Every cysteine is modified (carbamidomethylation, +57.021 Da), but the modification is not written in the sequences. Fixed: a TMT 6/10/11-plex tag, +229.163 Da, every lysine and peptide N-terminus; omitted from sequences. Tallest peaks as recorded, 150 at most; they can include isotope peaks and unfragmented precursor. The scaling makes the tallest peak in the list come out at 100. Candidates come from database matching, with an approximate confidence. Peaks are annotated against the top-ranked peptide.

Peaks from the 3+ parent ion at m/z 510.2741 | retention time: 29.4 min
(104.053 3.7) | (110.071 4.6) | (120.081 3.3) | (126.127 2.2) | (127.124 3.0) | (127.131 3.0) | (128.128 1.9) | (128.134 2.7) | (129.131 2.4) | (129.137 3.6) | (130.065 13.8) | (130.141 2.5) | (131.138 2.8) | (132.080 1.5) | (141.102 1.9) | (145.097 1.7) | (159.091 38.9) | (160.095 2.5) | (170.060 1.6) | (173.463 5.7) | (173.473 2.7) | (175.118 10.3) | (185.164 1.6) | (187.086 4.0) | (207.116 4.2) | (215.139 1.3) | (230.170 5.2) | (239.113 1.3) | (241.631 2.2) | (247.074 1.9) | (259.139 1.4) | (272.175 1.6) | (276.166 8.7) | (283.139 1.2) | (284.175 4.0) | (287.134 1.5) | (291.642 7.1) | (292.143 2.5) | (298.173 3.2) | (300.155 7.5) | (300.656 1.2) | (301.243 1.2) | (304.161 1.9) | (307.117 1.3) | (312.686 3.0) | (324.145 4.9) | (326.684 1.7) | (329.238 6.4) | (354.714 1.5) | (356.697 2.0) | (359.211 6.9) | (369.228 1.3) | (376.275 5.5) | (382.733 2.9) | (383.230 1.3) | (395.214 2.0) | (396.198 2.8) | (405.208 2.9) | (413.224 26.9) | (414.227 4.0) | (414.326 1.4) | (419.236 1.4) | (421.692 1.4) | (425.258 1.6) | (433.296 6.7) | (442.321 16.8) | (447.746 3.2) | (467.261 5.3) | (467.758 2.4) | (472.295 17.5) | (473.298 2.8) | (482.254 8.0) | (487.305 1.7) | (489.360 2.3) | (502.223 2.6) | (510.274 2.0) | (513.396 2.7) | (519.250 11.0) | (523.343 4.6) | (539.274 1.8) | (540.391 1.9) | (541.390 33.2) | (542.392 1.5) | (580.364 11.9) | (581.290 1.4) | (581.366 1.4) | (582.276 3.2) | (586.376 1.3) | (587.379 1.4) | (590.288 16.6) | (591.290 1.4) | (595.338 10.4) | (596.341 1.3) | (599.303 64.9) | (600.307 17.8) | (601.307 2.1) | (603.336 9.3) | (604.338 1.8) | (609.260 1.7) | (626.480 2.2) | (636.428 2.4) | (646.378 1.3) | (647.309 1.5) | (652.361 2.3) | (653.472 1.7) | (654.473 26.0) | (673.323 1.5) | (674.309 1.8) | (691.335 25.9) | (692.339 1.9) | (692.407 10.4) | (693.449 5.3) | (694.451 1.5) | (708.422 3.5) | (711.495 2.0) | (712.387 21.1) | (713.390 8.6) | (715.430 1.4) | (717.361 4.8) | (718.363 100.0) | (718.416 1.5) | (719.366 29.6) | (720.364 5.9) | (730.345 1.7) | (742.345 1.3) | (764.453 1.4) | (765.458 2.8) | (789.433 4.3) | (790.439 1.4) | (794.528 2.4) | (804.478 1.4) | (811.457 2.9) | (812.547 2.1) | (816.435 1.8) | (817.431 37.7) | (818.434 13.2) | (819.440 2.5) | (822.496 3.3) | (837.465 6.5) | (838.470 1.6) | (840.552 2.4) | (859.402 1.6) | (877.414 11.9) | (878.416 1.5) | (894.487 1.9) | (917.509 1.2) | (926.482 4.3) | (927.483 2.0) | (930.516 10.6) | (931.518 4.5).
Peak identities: 175.118 [y1 +R] | 276.166 [y2 +T] | 413.224 [y3 +H] | 207.116 [y3++] | 599.303 [y4 +W] | 300.155 [y4++] | 712.387 [y5 +I] | 356.697 [y5++] | 811.457 [y6 +V] | 926.482 [y7 +D] | 359.211 [b1 +E] | 472.295 [b2 +L] | 603.336 [b3 +M] | 718.363 [b4 +D] | 817.431 [b5 +V] | 930.516 [b6 +I] | 259.139 [y2-NH3] | 395.214 [y3-H2O] | 396.198 [y3-NH3] | 581.290 [y4-H2O] | 582.276 [y4-NH3] | 291.642 [y4-NH3++] | 789.433 [a5] | 510.274 [parent+++] | 239.113 [internal HT] | 247.074 [internal MD] | 324.145 [internal WH] | 104.053 [imm. M] | 110.071 [imm. H] | 159.091 [imm. W] | 230.170 [intact tag] | 126.127 [tag reporter] | 127.124 [tag reporter] | 127.131 [tag reporter] | 128.128 [tag reporter] | 128.134 [tag reporter] | 129.131 [tag reporter] | 129.137 [tag reporter] | 130.141 [tag reporter] | 131.138 [tag reporter] | 160.095 [imm. W M+1] | 292.143 [y4-NH3++ M+1] | 300.656 [y4++ M+1] | 414.227 [y3 M+1] | 473.298 [b2 M+1] | 600.307 [y4 M+1] | 601.307 [y4 M+2] | 604.338 [b3 M+1] | 713.390 [y5 M+1] | 719.366 [b4 M+1] | 720.364 [b4 M+2] | 790.439 [a5 M+1] | 818.434 [b5 M+1] | 819.440 [b5 M+2] | 927.483 [y7 M+1] | 931.518 [b6 M+1]
Ranking:
1) ELMDVIWHTR: secure
Mods: only the fixed ones; Chemical formula: C66[13C]4H110N17[15N]O18S; Precursor mass error: -4.3 ppm; Intensity explained: 58%; Bonds covered: 9 of 9; From protein: AAA+ ATPase domain-containing protein (CTHT_0069740, G0SHE5); Protein positions: 1688-1697; Protein's organism: Chaetomium thermophilum

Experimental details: Sample from Thermochaetoides thermophila. Recorded for this sample: strain: CGMCC 3.17990; material: mycelium; medium: CCM medium; time: 3 days growth; temperature: 30, 50 and 55 °C mixed in one TMT set; fraction: 10. The protease used was trypsin. Instrument: Q Exactive Plus (fragmentation by HCD).